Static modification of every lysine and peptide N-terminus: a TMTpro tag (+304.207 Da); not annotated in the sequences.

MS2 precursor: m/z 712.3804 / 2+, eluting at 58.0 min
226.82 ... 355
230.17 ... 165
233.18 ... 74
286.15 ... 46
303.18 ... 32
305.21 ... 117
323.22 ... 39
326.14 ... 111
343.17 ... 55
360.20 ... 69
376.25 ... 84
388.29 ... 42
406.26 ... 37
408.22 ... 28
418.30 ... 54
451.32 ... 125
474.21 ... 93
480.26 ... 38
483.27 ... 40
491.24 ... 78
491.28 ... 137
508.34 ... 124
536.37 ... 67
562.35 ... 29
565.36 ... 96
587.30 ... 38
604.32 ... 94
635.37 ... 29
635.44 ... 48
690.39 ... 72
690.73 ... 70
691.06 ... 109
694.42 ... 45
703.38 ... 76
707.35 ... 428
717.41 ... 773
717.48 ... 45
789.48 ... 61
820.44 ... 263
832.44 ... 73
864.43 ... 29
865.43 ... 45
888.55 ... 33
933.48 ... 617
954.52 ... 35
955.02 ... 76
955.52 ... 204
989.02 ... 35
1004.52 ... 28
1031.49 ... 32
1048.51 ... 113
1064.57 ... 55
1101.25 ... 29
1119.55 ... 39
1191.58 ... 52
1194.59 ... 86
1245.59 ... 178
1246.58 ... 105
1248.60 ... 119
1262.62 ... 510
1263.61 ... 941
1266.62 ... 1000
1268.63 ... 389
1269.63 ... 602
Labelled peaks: 303.18 -> y2; 360.20 -> y3; 491.24 -> y4; 604.32 -> y5; 717.41 -> y6; 832.44 -> y7; 933.48 -> y8; 1048.51 -> y9; 376.25 -> b1; 491.28 -> b2; 707.35 -> b4; 820.44 -> b5; 1064.57 -> b7; 286.15 -> y2-NH3; 343.17 -> y3-NH3; 474.21 -> y4-NH3; 587.30 -> y5-NH3; 1031.49 -> y9-NH3; 703.38 -> prec-H2O^2; 305.21 -> intact tag
Likeliest peptide: ADTDILMGQR
Probability: 99%
Theoretical neutral mass: 1422.7462 Da
Error: +0.1 ppm
Matched intensity: 34%
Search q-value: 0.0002

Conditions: Proteolysis was carried out with trypsin. Measured on Orbitrap Fusion Lumos.